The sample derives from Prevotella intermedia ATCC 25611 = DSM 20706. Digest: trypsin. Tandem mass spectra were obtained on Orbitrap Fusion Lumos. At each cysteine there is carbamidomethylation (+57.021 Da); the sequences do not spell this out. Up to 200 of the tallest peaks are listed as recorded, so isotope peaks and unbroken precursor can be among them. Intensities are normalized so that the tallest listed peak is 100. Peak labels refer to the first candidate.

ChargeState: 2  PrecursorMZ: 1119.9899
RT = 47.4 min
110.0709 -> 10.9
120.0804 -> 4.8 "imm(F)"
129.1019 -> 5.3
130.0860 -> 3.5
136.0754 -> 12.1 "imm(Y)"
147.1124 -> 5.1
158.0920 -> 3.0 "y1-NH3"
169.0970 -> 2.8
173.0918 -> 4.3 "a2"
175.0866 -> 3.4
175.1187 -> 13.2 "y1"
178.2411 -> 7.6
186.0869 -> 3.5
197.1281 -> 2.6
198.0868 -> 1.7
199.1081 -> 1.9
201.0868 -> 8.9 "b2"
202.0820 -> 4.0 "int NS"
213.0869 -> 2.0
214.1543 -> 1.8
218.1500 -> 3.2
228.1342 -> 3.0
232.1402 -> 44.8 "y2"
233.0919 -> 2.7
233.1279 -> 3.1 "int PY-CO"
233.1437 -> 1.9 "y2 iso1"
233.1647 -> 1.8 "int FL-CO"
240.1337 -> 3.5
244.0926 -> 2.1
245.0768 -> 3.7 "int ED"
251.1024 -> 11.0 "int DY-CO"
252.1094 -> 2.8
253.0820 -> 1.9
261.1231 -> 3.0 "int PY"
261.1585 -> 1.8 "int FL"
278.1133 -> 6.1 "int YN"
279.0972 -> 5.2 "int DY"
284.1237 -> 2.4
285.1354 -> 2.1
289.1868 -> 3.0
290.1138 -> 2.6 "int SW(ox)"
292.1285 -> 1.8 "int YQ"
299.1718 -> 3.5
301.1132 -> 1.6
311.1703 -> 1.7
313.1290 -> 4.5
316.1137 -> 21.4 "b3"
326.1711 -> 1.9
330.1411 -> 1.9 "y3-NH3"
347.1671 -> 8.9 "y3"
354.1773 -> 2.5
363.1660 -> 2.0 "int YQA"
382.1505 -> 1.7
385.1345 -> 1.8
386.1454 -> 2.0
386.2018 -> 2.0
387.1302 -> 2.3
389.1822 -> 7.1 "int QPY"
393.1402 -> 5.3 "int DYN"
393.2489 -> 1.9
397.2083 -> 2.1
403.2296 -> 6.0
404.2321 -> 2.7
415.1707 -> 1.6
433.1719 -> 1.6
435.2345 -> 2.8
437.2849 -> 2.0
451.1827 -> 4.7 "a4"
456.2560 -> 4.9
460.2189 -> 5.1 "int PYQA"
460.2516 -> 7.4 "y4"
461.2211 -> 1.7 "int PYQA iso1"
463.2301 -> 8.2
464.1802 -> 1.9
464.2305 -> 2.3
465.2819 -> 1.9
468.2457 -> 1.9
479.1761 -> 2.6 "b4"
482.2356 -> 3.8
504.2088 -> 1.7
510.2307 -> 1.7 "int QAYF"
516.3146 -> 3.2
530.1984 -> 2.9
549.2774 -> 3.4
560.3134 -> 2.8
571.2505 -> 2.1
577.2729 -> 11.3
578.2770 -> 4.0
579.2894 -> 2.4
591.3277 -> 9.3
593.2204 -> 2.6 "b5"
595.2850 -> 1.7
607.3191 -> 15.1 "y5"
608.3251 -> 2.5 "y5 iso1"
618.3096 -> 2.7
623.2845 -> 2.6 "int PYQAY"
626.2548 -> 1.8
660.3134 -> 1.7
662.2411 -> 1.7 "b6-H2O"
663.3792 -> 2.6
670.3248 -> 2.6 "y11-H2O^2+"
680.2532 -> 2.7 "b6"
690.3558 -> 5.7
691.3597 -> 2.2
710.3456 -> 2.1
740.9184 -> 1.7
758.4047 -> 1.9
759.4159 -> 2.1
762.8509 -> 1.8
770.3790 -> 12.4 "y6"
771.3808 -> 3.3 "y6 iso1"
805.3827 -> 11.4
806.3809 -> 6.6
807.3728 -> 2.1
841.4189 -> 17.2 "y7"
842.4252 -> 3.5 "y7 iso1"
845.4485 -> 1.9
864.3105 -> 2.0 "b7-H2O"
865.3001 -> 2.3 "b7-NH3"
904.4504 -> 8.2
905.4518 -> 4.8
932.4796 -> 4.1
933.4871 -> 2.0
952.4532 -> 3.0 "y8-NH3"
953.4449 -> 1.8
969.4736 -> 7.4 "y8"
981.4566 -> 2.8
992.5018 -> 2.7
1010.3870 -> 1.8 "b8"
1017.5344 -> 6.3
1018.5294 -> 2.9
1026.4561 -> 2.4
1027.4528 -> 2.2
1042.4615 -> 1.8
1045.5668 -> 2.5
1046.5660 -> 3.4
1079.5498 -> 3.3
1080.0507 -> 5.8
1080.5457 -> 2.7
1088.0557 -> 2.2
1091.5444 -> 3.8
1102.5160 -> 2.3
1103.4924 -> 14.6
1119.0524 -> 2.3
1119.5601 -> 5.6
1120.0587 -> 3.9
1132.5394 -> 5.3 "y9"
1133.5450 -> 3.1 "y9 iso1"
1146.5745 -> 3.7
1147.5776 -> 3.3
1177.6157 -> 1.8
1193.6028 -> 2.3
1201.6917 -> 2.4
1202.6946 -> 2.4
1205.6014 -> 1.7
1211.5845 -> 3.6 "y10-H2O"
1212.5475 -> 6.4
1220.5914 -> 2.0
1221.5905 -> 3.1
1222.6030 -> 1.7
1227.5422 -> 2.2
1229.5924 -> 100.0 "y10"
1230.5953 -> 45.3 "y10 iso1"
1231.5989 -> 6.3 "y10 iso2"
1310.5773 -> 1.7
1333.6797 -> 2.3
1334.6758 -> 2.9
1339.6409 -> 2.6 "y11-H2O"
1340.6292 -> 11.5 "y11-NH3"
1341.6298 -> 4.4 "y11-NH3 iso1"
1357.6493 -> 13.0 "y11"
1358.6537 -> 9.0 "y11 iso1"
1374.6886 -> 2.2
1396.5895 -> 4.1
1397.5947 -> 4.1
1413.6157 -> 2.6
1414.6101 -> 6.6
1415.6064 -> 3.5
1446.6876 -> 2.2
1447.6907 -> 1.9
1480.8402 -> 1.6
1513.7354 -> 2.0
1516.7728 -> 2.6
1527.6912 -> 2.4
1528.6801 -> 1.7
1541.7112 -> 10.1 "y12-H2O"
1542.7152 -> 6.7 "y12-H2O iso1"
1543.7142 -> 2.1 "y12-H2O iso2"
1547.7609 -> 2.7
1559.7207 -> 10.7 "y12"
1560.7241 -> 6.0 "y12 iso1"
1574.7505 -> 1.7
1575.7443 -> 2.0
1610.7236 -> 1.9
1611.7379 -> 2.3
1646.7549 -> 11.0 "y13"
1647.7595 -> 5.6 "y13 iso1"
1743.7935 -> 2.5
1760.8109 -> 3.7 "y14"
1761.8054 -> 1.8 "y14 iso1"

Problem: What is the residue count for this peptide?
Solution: It contains 18 residues.

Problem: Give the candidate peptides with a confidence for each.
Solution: AEDYNSW(ox)QPYQAYFLDGR
Confidence in the match: high, 90%

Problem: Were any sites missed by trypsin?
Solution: Missed sites: 0.